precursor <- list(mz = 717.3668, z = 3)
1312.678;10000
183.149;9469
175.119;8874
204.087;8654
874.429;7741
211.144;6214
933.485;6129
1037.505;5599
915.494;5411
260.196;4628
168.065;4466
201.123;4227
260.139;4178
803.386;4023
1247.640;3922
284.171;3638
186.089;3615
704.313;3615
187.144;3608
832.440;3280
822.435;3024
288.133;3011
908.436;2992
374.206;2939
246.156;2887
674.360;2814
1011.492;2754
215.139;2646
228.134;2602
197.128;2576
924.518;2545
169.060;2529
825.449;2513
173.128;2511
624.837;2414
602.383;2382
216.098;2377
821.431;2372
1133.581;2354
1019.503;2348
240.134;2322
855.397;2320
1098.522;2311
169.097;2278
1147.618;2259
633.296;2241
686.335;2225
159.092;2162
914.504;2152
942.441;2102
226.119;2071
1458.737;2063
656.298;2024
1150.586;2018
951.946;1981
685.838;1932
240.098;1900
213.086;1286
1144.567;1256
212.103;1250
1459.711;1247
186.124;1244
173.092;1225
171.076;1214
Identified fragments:
* 175.12 = y1
* 246.16 = y2
* 633.30 = y5
* 704.31 = y6
* 803.39 = y7
* 874.43 = y8
* 1011.49 = y9
* 1098.52 = y10
* 825.45 = b7
* 924.52 = b8
* 674.36 = b12²⁺
Ranked matches:
#1 (+57.02)-LRGIEQAVQSHAVAEEEAR (35%)
#2 LRGIE(+57.02)QAVQSHAVAEEEAR (5%)
#3 anything else (60%)
These differ only in where the modification sits.

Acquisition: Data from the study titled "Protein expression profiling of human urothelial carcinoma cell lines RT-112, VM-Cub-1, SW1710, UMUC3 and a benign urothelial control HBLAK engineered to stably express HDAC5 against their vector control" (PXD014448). This one is from Homo sapiens. Recorded for this sample: strain: UM-UC-3; material: cultured cells; genotype: empty vector control; health: urothelial carcinoma; medium: DMEM GlutaMAX with 10% fetal calf serum. The digestion used trypsin. These are HCD spectra acquired on Q Exactive.